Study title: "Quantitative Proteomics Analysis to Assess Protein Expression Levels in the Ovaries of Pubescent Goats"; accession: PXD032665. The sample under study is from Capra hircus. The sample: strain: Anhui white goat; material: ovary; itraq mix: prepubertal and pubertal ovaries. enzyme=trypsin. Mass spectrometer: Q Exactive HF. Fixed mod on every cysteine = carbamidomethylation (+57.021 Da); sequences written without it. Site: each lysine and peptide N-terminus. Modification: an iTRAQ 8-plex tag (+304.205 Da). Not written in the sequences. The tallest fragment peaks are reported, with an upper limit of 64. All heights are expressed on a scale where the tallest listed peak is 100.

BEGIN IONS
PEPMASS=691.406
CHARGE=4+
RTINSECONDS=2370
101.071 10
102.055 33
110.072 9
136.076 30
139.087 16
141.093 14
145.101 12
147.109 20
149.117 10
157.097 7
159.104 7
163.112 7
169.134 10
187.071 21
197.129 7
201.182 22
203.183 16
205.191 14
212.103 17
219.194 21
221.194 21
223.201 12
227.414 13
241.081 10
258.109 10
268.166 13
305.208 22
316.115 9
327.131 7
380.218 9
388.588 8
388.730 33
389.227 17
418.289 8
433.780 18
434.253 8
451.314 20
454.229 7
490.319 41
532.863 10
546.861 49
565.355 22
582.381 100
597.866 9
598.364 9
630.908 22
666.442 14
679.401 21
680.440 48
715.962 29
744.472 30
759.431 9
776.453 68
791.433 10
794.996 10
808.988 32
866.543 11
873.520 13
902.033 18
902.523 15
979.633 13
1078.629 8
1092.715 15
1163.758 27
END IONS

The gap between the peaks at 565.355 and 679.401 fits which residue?
It works out to 114.046, which fits asparagine (N) (residue mass 114.043).

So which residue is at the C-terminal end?
Lysine [K].

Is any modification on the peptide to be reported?
None to report.

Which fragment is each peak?
y1 at 451.314, y2 at 565.355, y3 at 679.401, y4 at 776.453, y4 2+ at 388.730, b1 at 434.253, b2 at 866.543, b2 2+ at 433.780, b3 at 979.633, b3 2+ at 490.319, b4 at 1092.715, b4 2+ at 546.861, b5 at 1163.758, b5 2+ at 582.381, b6 2+ at 630.908, b7 2+ at 680.440, b8 2+ at 715.962, b9 2+ at 744.472, b10 2+ at 808.988, b11 2+ at 873.520, b12 2+ at 902.033, y4-NH3 at 759.431, y4-NH3 2+ at 380.218, y13-H2O 2+ at 791.433, int(PV-CO) at 169.134, int(GE) at 187.071, int(PV) at 197.129, int(PN) at 212.103, int(AGE) at 258.109, int(APV) at 268.166, int(GEE) at 316.115, int(PVAGE) at 454.229, imm E at 102.055

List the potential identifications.
  EKLIAPVAGEEGAIPNNK (0.99)

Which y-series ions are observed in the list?
y1, y2, y3 and y4.

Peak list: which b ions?
b1, b2, b3, b4, b5, b6, b7, b8, b9, b10, b11 and b12.

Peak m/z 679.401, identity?
The peak at m/z 679.401 is y3: the last 3 residues (NNK), charge 1+.